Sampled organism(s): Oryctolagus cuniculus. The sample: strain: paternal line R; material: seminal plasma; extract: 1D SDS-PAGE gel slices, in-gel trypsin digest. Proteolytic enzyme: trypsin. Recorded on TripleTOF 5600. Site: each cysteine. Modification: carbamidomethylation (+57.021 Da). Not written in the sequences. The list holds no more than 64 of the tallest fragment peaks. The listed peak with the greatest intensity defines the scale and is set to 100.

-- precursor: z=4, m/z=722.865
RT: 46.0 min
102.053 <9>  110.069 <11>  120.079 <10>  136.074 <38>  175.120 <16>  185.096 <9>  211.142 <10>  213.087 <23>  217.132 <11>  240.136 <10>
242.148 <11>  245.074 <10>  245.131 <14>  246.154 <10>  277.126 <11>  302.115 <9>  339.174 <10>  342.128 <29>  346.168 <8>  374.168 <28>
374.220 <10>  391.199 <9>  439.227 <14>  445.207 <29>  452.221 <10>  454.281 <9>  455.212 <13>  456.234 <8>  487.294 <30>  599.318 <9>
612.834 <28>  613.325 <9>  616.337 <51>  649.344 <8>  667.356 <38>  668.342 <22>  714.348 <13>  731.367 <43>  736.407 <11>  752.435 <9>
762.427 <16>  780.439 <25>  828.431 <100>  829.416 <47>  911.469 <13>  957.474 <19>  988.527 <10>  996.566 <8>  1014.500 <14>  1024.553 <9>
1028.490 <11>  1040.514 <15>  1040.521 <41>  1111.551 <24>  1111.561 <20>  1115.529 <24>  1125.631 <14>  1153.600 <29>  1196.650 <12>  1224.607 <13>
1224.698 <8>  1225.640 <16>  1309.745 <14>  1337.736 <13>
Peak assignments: 120.079 (F immonium) | 136.074 (Y immonium) | 175.120 (y1) | 211.142 (b2) | 213.087 (internal PD) | 242.148 (internal LQ) | 246.154 (y2) | 342.128 (internal EPD) | 374.168 (internal PFE) | 374.220 (y3) | 445.207 (internal PFEA) | 454.281 (b4) | 455.212 (internal PDEL) | 487.294 (y4) | 599.318 (y5-17) | 612.834 (b11^2) | 616.337 (y5) | 667.356 (internal PSRQPT) | 714.348 (y6-17) | 731.367 (y6) | 762.427 (b7-18) | 780.439 (b7) | 828.431 (y7) | 829.416 (b15-17^2) | 957.474 (y8) | 996.566 (a9) | 1024.553 (b9) | 1028.490 (y9) | 1115.529 (y10) | 1153.600 (b10) | 1337.736 (b12)
Call: IPSRQPTPFEALYSSVSAEPDELQAR
Confidence: 99%
PTMs: none | Backbone bonds with an ion: 17 of 25 | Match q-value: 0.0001 | From protein: CUB domain-containing protein (LOC103351441, A0A5F9C668) | Residues: 57-82 | Organism: Oryctolagus cuniculus | Order not fixed by the main ion series: I1-P2, S3-R4, Q5-T7, P8-F9, Y13-V16